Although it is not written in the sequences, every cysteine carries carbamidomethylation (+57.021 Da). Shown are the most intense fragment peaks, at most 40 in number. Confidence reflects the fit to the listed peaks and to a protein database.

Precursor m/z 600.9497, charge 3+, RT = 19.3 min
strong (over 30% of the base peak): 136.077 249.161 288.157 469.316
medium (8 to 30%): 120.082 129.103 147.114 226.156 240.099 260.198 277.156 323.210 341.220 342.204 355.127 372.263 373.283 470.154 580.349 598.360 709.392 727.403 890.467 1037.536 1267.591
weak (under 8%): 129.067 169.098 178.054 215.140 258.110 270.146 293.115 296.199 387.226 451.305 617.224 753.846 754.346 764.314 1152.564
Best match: YIEQDDFYEEPPKK
Estimated confidence: 0.99
Modifications: none
Chemical formula: C83H117N17O28
Calculated monoisotopic mass: 1799.8254 Da
Share of listed intensity explained: 76%
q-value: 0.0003
From protein: Glutamine--tRNA ligase (glnS, A0A6G7GWY6)
Organism: Kuenenia stuttgartiensis
Order not fixed by the main ion series: Y1-I2, E3-Q4, P12-K13
Ion assignments:
ion	m/z
imm(Y)	136.077
y4	469.316
a2	249.161
y7	890.467
imm(F)	120.082
y6	727.403
internal-PPK	323.210
internal-EQ-H2O	240.099
y3	372.263
y5	598.360
internal-PK	226.156
y10	1267.591
y5-H2O	580.349
b2	277.156
y6-H2O	709.392
y8	1037.536
y1	147.114
y1-H2O	129.103
b6	764.314
internal-YE	293.115
y4-H2O	451.305
y9	1152.564
internal-EQ	258.110
y12-H2O²⁺+i	754.346
y12-H2O²⁺	753.846

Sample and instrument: Sample organism: Candidatus Kuenenia stuttgartensis. Sample details: run type: fraction series; strain: CSTR1; material: cell extract; extract: size exclusion fraction F17 (0.5 mL); fraction: F17. Protease for the digest: trypsin. How were the spectra acquired? On Orbitrap Fusion, using HCD.